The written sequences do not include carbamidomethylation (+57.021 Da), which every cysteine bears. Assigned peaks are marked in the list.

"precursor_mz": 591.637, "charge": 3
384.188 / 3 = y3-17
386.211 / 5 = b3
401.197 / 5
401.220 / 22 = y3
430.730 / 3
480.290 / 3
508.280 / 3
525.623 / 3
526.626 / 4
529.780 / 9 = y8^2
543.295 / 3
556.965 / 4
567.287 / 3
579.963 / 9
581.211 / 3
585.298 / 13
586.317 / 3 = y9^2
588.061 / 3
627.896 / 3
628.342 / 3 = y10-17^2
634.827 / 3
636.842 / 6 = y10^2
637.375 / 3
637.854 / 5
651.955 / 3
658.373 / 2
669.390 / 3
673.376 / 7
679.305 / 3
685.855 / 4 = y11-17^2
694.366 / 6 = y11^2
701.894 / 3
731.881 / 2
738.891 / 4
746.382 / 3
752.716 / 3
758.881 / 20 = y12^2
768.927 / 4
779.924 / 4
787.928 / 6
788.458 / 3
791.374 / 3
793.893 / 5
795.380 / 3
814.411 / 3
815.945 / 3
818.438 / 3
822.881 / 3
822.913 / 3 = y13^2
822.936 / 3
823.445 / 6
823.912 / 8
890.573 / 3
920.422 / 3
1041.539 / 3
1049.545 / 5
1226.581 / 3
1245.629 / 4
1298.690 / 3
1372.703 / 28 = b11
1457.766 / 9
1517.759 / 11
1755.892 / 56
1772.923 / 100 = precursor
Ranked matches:
1. KQEDTIISWRDPER (99%)
Modified residues: none | Explained intensity: 45% | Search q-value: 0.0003 | Measured neutral mass: 1771.889 Da

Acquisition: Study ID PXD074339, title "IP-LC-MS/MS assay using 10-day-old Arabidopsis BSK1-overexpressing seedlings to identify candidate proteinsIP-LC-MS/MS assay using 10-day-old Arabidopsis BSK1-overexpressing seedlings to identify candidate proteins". Sample origin: Arabidopsis thaliana. Experimental condition: material: seedlings; time: 10 days; extract: anti-GFP immunoprecipitation. Enzyme: trypsin. Fragmentation by CID; spectra measured on timsTOF Pro.